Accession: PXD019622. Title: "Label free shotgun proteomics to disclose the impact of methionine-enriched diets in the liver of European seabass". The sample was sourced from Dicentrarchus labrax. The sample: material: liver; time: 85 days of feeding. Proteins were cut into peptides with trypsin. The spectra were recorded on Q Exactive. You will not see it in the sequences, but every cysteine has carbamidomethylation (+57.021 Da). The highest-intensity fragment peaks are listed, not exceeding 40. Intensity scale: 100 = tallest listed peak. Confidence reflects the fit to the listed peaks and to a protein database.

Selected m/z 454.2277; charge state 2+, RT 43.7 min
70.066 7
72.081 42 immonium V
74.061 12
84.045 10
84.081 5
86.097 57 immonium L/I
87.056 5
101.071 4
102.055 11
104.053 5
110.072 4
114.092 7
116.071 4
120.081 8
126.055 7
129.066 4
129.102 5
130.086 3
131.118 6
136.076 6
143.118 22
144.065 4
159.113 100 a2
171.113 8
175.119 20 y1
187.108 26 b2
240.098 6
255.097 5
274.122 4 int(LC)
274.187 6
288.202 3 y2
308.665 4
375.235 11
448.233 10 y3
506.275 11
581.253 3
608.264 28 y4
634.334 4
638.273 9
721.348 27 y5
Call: SVLCCLR 99%
Modified residues: only the fixed ones
Intensity explained: 61%
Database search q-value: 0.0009
Stretches of unproven order: S1-V2